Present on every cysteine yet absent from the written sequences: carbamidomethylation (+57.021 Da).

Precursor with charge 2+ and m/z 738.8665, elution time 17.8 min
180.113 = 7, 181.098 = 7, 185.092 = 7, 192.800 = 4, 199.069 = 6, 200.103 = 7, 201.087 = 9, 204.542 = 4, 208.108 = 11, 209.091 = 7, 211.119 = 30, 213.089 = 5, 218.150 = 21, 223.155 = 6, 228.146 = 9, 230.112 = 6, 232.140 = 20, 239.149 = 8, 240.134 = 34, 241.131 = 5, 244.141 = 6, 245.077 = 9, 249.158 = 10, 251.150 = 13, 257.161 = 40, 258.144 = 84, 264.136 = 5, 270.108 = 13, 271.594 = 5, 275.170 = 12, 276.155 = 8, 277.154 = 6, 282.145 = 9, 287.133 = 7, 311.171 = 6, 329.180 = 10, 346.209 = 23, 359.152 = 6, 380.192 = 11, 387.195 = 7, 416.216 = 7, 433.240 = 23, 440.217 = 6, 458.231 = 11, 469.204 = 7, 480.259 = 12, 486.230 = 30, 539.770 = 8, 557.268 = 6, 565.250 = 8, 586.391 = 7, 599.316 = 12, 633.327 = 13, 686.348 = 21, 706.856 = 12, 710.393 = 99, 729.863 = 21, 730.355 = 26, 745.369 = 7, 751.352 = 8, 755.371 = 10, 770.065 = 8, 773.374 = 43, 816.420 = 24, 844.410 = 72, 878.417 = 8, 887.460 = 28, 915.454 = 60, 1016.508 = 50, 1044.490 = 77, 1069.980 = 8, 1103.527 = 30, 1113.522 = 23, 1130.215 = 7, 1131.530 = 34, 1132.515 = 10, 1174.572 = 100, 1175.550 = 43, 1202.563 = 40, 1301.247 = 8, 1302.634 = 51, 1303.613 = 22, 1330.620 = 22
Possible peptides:
1. AREELSSAAESAQK (99%)
PTMs: none
Calculated mass: 1475.7216 Da
Mass error: -2.1 ppm
Share of listed intensity explained: 64%
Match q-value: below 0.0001
Precursor neutral mass: 1475.718 Da
Order not shown by the fragments: A1-R2
Peak annotations:
200.10 → internal AQ
201.09 → internal AE
211.12 → b2-NH3+
228.15 → b2+
230.11 → internal SAA
257.16 → y2-H2O+
258.14 → y2-NH3+
275.17 → y2+
287.13 → internal SAQ
329.18 → y3-NH3+
346.21 → y3+
387.20 → b7++
416.22 → y4-NH3+
433.24 → y4+
458.23 → b9++
469.20 → b4-NH3+
486.23 → b4+
557.27 → b11-H2O++
599.32 → b5+
633.33 → y6+
686.35 → b6+
729.86 → p-H2O++
730.36 → p-NH3++
755.37 → b7-H2O+
773.37 → b7+
816.42 → a8+
844.41 → b8+
878.42 → y9+
887.46 → a9+
915.45 → b9+
1044.49 → b10+
1103.53 → y11-NH3+
1113.52 → b11-H2O+
1131.53 → b11+
1174.57 → a12+
1202.56 → b12+
1302.63 → a13+
1330.62 → b13+

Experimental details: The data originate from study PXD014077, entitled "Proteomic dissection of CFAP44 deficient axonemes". Sample organism: Leishmania mexicana MHOM/GT/2001/U1103. The sample: strain: MHOM/GT/2001/U1103 Cas9 T7; material: flagellar skeletons (axonemes) of promastigotes; genotype: parental (Cas9 T7); extract: detergent- and salt-insoluble flagellar skeleton fraction. Peptides were generated by digestion with trypsin. The fragmentation method was HCD, and the measurements were made on Q Exactive.